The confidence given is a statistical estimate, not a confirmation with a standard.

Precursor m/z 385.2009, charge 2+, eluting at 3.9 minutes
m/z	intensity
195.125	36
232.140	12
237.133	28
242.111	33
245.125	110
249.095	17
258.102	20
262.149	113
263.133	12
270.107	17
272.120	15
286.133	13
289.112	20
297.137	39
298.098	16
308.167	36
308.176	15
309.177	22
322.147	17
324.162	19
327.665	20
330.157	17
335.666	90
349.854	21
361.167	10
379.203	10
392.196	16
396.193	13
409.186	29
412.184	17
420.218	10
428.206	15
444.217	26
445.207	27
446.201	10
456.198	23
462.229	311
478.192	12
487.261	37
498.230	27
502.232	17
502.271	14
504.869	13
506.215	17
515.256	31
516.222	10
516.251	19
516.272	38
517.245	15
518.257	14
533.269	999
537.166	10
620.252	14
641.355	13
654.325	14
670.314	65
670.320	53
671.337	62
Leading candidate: VHAAESR 0.99
Mods: none
Elemental formula: C31H52N12O11
Calculated mass: 768.3879 Da
Error: -0.8 ppm
Cleavages seen: 5 of 6
Source protein: Localization factor PodJL (podJ, B8GXA0)
Taxon: Caulobacter vibrioides
Observed mass: 768.387 Da
Residues whose order the peaks leave open: S6-R7
Fragment matches: 262.149 is y2 | 462.229 is y4 | 533.269 is y5 | 670.320 is y6 | 335.666 is y6(2+) | 237.133 is b2 | 308.176 is b3 | 379.203 is b4 | 245.125 is y2-17 | 444.217 is y4-18 | 445.207 is y4-17 | 515.256 is y5-18 | 516.251 is y5-17

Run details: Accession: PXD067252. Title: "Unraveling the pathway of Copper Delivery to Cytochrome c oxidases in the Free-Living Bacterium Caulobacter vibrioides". The sample under study is from Caulobacter vibrioides NA1000. Sample conditions: strain: NA1000; material: whole cells. Proteolytic enzyme: trypsin. Measurements were performed with timsTOF Pro as the instrument.